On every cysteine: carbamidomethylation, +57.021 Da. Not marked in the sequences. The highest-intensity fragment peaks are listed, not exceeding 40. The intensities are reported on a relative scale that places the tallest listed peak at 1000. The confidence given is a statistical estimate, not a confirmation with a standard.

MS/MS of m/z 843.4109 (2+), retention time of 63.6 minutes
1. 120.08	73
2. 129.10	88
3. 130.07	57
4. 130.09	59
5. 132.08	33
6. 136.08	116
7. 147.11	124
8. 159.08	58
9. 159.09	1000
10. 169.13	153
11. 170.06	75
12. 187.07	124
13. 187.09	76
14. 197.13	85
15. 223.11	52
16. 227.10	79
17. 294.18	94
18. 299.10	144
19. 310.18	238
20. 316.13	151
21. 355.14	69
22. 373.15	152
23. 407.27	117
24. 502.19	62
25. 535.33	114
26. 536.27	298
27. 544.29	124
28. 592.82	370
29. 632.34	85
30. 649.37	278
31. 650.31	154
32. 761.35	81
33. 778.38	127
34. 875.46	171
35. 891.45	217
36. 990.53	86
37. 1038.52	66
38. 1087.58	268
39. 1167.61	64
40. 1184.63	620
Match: GEWEPPVIQNPEYK
Certainty: high, 99%
Matched intensity: 85%
Cleavages seen: 11 of 13
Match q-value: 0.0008
Protein: Calreticulin (Calr, P14211)
Protein's organism: Mus musculus
Order taken from the database: G1-E2, P11-E12
Peak labels: 147.11 (y1), 310.18 (y2), 536.27 (y4), 650.31 (y5), 778.38 (y6), 891.45 (y7), 990.53 (y8), 1087.58 (y9), 544.29 (y9 2+), 1184.63 (y10), 592.82 (y10 2+), 187.07 (b2), 373.15 (b3), 502.19 (b4), 129.10 (y1-H2O), 130.09 (y1-NH3), 761.35 (y6-NH3), 1167.61 (y10-NH3), 355.14 (b3-H2O), 159.08 (a2), 169.13 (internal-PV-CO), 197.13 (internal-PV), 227.10 (internal-EP), 294.18 (internal-PPV), 316.13 (internal-EW), 407.27 (internal-PPVI), 649.37 (internal-PPVIQN), 136.08 (immonium Y), 159.09 (immonium W)

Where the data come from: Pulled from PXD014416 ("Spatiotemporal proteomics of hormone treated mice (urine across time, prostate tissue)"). organism=Mus musculus. enzyme=trypsin. Recorded with HCD fragmentation (instrument: Q Exactive).